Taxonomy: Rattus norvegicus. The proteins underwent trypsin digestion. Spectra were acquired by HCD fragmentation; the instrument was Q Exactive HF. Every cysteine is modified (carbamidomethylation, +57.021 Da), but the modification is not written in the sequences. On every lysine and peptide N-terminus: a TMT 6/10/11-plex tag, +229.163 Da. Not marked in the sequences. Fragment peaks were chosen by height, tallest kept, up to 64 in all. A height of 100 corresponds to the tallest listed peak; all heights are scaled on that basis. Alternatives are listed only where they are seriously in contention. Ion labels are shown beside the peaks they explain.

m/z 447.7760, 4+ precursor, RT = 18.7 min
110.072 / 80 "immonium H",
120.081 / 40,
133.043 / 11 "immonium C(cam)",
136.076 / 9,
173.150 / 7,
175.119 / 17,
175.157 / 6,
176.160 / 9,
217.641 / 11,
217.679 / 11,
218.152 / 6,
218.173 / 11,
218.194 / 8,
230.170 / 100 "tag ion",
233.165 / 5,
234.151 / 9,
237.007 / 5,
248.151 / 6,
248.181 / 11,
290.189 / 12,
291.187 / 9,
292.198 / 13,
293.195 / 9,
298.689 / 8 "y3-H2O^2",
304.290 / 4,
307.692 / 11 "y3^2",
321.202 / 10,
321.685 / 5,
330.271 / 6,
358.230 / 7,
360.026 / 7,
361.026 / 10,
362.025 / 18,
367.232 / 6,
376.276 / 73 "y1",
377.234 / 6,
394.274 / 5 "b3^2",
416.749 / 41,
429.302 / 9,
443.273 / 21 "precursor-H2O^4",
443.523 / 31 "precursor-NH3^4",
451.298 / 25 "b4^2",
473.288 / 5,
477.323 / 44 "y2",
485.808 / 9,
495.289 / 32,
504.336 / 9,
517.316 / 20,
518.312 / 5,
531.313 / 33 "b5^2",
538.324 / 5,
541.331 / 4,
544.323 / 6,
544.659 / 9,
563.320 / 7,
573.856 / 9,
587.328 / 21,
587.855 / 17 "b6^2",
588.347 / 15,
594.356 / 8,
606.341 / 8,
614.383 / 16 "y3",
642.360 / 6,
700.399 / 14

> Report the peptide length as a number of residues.
The peptide has 9 residues.

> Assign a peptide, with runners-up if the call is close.
KVTNCLHTK
Confidence: 0.99

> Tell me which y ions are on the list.
y1, y2 and y3.